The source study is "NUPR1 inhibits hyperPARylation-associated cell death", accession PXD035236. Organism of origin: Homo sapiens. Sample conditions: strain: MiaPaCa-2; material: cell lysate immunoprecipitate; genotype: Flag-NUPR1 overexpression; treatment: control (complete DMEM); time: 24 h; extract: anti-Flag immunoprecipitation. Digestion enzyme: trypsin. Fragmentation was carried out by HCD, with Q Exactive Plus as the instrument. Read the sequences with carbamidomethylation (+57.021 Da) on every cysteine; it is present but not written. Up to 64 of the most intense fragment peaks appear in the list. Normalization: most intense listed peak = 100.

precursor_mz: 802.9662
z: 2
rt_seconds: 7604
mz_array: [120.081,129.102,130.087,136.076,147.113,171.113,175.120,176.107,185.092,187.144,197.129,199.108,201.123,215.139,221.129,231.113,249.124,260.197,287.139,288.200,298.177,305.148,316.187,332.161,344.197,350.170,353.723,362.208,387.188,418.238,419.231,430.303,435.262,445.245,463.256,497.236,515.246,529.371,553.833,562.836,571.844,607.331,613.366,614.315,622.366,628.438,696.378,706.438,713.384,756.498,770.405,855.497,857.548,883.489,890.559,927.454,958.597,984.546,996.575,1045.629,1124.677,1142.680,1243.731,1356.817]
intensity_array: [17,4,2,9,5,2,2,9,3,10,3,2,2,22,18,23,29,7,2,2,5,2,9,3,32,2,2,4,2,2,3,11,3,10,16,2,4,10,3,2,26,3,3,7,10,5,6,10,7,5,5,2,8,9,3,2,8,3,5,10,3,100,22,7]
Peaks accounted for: 1142.68 y11; 344.20 b3-H2O; 249.12 b2; 571.84 y11^2; 231.11 b2-H2O; 215.14 TI internal; 1243.73 y12; 221.13 a2; 120.08 immonium F; 463.26 b4; 430.30 y4; 187.14 TI-CO internal; 529.37 y5; 445.25 b4-H2O; 622.37 y12^2; 1045.63 y10; 316.19 TIT internal; 857.55 y8; 958.60 y9; 614.32 PSTTQV internal; 260.20 y2; 1356.82 y13; 298.18 TIT-H2O internal; 147.11 y1; 628.44 y6; 756.50 y7; 362.21 b3; 129.10 y1-H2O; 515.25 PSTTQ internal; 185.09 PS internal; 435.26 a4; 197.13 TI-H2O internal; 613.37 y12-H2O^2; 1124.68 y11-H2O; 199.11 TP internal; 171.11 GI internal; 130.09 y1-NH3; 562.84 y11-H2O^2; 387.19 TPST internal
Matches:
1. FTITPSTTQVVGILK [almost certain]
Modified residues: none; Chemical formula: C74H125N17O22; Protein: F-actin-capping protein subunit alpha-2 (CAPZA2, P47755); Protein's organism: Homo sapiens